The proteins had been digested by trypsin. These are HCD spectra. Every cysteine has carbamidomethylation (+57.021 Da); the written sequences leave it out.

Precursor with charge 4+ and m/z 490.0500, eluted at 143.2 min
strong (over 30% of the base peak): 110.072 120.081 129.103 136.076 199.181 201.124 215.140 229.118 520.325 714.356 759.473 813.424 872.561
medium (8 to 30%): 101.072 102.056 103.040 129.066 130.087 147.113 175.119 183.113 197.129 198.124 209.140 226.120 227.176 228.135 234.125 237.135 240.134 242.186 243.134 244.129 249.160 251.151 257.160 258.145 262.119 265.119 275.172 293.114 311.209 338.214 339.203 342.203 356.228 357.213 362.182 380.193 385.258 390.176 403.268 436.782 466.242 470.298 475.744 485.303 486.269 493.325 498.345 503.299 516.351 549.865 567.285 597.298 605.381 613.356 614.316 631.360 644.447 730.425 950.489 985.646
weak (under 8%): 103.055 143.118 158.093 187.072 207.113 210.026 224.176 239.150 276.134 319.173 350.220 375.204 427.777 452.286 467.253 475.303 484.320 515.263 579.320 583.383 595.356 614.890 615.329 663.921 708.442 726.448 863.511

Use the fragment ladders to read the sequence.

Precursor neutral mass is 1956.171 Da (m/z 490.0500, charge state 4+).

Starting from water plus a proton (19.018), the y series reads from the C-terminus:
y1 147.113: +128.095 = K
y2 275.172: +128.059 = Q
y3 403.268: +128.096 = K
y4 516.351: +113.083 = L/I
y5 644.447: +128.096 = K
y6 759.473: +115.026 = D
y7 872.561: +113.088 = L/I
y8 985.646: +113.085 = L/I
Between the last y ion and the whole peptide (MH+): 971.53 = a gap of unknown composition

The b-ion series, read from the N-terminus, with a start of 1.007 (one proton):
b2 242.186: +241.179 = maybe K + L/I; order not shown
b3 356.228: +114.042 = N
b4 503.299: +147.071 = F
b5 631.360: +128.061 = Q
b6 730.425: +99.065 = V

From b 730.425, y 985.646 and the neutral mass: 242.11 = maybe E + L/I, or N + Q; order not shown

Combined: [241.179]NFQV[242.11]LLDKLKQK. These steps give only the mass of each gap. Read L as L or I.

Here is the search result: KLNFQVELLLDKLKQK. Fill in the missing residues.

Gap 241.179 -> KL (241.179)
Gap 242.11 -> EL (242.127)
The peptide's calculated mass is 1956.177 Da.

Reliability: confident, 99%
Peak annotations: F immonium 120.081; y1-H2O 129.103; y7 872.561; y6 759.473; b4 503.299; y1 147.113; y8²⁺ 493.325; b3-NH3 339.203; b5 631.360; y1-NH3 130.087; b3 356.228; y7²⁺ 436.782; y2-NH3 258.145; E immonium 102.056; y5 644.447; b2 242.186; y4 516.351; internal VEL 342.203; y9²⁺ 549.865; y3 403.268; internal LLDK 470.298; Q immonium 101.072; internal LDK 357.213; y2-H2O 257.160; y2 275.172; y8 985.646; y10-H2O²⁺ 605.381; b4-NH3 486.269; b6 730.425; internal NFQ 390.176; y3-H2O 385.258; b2-H2O 224.176; y11²⁺ 663.921; y7-H2O²⁺ 427.777; internal LNF 375.204; y8-H2O²⁺ 484.320; a4 475.303
Probable second peptide in the scan: LYELHVFTFGSR, charge 3, m/z 490.26; its peaks: y1 175.119; y3 319.173; y4 466.242; y6 714.356; y7 813.424; y8 950.489